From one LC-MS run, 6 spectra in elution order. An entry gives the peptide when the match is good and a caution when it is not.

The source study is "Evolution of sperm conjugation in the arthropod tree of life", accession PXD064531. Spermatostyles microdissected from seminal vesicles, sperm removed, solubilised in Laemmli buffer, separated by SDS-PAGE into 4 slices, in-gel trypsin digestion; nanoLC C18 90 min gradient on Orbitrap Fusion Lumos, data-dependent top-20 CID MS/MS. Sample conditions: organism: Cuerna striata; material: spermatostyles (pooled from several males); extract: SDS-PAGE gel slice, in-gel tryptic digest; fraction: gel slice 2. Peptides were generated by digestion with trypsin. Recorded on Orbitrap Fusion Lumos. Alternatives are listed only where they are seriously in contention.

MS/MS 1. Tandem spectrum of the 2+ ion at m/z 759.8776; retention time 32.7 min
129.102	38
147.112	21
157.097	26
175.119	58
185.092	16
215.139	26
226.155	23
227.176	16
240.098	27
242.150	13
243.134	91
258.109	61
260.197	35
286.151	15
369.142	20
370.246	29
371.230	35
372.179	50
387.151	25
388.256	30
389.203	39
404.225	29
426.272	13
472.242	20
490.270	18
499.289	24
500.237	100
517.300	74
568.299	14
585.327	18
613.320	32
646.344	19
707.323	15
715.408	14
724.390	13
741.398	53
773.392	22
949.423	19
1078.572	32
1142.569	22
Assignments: 147.11 y1 +K, 490.27 y4 +PVM[Oxidation], 185.09 b2 +SP, 129.10 y1-H2O, 426.27 y4-CH4SO, 1142.57 y11-CH4SO, 157.10 a2
Top hit: SPKPVAAC[Carbamidomethyl]AM[Oxidation]PVM[Oxidation]K
ID confidence: tentative

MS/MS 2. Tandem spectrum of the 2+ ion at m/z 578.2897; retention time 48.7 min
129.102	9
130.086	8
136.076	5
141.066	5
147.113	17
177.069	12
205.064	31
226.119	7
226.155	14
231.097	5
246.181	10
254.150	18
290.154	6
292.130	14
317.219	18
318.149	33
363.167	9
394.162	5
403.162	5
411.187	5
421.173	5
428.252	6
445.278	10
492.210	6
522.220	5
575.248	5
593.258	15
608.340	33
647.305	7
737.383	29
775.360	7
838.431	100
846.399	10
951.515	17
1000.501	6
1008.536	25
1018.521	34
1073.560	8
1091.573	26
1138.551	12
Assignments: 147.11 y1 +K, 246.18 y2 +V, 317.22 y3 +A, 445.28 y4 +Q, 608.34 y5 +Y, 737.38 y6 +E, 838.43 y7 +T, 951.52 y8 +L, 1008.54 y9 +G, 205.06 b2 +M[Oxidation]G, 318.15 b3 +L, 129.10 y1-H2O, 130.09 y1-NH3, 428.25 y4-NH3, 141.07 b2-CH4SO, 254.15 b3-CH4SO, 647.31 b6-CH4SO, 775.36 b7-CH4SO, 846.40 b8-CH4SO, 177.07 a2, 290.15 a3, 231.10 internal-TE, 292.13 internal-YQ, 363.17 internal-YQA, 394.16 internal-TEY, 403.16 internal-EYQ-H2O, 421.17 internal-EYQ, 492.21 internal-EYQA, 522.22 internal-TEYQ, 136.08 Imm-Y
Top hit: M[Oxidation]GLTEYQAVK
ID confidence: firm
Chemical formula: C50H82N12O17S
Stretches of unproven order: none

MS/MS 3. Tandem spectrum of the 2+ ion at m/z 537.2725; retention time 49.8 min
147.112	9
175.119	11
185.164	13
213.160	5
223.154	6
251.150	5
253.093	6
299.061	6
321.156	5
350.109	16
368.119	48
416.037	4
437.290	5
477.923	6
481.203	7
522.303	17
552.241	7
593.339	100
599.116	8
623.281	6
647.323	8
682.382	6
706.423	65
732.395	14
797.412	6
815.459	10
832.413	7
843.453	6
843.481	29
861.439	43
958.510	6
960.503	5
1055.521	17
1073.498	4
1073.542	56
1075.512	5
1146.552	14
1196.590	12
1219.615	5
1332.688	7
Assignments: 175.12 y1 +R, 522.30 y4 +AIY, 593.34 y5 +A, 706.42 y6 +I, 843.48 y7 +H, 958.51 y8 +D, 368.12 b3 +DDH, 481.20 b4 +I, 552.24 b5 +A, 623.28 b6 +A, 321.16 y2-NH3, 350.11 b3-H2O, 1073.54 parent, 223.15 internal-HI-CO, 251.15 internal-HI, 253.09 internal-DH
Top hit: DDHIAAIYR
ID confidence: firm
Chemical formula: C47H72N14O15
Stretches of unproven order: I7-Y8

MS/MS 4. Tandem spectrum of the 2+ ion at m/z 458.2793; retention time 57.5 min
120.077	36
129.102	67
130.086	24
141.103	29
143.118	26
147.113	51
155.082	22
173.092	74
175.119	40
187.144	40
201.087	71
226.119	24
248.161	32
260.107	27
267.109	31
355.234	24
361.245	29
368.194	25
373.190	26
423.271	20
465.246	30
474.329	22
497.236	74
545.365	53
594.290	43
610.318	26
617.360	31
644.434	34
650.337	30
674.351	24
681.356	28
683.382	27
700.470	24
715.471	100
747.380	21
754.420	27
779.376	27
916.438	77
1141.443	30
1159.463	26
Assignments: 147.11 y1 +K, 248.16 y2 +T, 361.25 y3 +L, 474.33 y4 +L, 545.37 y5 +A, 644.43 y6 +V, 715.47 y7 +A, 201.09 b2 +AE, 129.10 y1-H2O, 130.09 y1-NH3, 173.09 a2, 355.23 internal-AVAL
Top hit: AEAVALLTK
ID confidence: firm
Chemical formula: C41H74N10O13
Stretches of unproven order: A1-E2

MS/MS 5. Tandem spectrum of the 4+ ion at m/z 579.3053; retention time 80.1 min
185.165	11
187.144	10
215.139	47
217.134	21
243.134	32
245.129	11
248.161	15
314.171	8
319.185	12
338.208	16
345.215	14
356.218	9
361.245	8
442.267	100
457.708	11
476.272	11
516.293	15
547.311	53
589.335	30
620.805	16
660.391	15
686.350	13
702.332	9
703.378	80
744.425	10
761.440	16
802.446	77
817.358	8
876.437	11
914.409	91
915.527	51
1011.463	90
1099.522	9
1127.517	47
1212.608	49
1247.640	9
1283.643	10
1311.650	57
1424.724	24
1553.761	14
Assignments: 248.16 y2 +TK, 361.25 y3 +I, 476.27 y4 +D, 547.31 y5 +A, 660.39 y6 +I, 761.44 y7 +T, 1127.52 b9, 620.81 b10++ +I, 1311.65 b11 +A, 1424.72 b12 +L, 1553.76 b13 +E, 1247.64 b11-CH4SO, 1099.52 a9, 1283.64 a11, 314.17 internal-ALE
Top hit: LKETEQM[Oxidation]HNIALETIADITK
ID confidence: firm
Chemical formula: C99H168N26O35S
Stretches of unproven order: L1-N9, T19-K20
Looks chimeric with: ELLVNFPPTK, charge 2, m/z 579.33; its peaks: 243.13 b2, 345.22 y3, 356.22 b3, 442.27 y4, 589.34 y5, 703.38 y6, 802.45 y7, 915.53 y8

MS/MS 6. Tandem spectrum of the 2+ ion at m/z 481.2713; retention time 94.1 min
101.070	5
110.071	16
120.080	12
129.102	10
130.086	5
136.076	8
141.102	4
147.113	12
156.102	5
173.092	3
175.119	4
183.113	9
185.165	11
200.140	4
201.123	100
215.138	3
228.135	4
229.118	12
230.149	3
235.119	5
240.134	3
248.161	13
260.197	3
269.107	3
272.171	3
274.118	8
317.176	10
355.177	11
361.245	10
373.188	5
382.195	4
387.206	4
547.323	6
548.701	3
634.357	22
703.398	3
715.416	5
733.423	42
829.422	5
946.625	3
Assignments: 147.11 y1 +K, 248.16 y2 +T, 361.25 y3 +L, 547.32 y4 +W, 634.36 y5 +S, 733.42 y6 +V, 229.12 b2 +DI, 129.10 y1-H2O, 130.09 y1-NH3, 230.15 y2-H2O, 715.42 y6-H2O, 201.12 a2, 215.14 internal-LT, 274.12 internal-SW, 355.18 internal-VSW-H2O, 373.19 internal-VSW
Top hit: DIVSWLTK
ID confidence: firm
Chemical formula: C45H72N10O13
Stretches of unproven order: D1-I2